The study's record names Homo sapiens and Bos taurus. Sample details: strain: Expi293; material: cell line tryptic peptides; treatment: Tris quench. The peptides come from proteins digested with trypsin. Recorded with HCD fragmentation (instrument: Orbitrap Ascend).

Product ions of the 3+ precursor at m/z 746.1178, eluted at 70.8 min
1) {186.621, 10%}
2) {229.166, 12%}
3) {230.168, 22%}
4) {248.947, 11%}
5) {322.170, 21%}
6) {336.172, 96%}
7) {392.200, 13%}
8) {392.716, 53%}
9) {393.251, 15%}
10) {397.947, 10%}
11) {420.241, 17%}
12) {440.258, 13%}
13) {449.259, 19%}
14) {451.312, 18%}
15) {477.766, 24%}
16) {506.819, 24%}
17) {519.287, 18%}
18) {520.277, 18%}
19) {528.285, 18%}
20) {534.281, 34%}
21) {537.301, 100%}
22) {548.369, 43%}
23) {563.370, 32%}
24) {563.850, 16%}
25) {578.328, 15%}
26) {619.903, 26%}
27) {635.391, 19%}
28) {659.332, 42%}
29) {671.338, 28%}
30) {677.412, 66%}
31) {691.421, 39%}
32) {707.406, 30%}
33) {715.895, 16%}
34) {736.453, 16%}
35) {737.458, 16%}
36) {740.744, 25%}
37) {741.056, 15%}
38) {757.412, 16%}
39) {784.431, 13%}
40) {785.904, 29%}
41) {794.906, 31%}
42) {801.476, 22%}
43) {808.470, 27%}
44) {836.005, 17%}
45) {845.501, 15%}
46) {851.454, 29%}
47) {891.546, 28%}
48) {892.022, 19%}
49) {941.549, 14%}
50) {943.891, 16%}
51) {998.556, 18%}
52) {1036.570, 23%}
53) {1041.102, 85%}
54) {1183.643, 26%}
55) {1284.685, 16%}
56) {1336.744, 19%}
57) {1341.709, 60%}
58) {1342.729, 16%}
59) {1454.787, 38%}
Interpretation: (+304.21)-K(+304.21)FQILDFTSPK(+304.21) (prob. 0.99)
Elemental formula: C87[13C]21H173N17[15N]6O26; Intensity explained: 19%; Backbone bonds with an ion: 8 of 10; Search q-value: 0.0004; Species: Homo sapiens; Precursor neutral mass: 2235.332 Da
Interpreted peaks:
y(1) 451.312
y(2) 548.369
y(3) 635.391
y(4) 736.453
y(6) 998.556
b(3)²⁺ 506.819
b(4)²⁺ 563.370
b(5)²⁺ 619.903
b(6)²⁺ 677.412
b(8)²⁺ 801.476
b(9)-H2O²⁺ 836.005
Apparently also in the isolation window: (+304.21)-DNHLLGTFDLTGIPPAPR, charge 3, m/z 746.74; its peaks: y(4) 440.258, b(2) 534.281, b(3) 671.338, y(10) 1036.570, y(11) 1183.643, y(12) 1284.685, y(13) 1341.709, y(14) 1454.787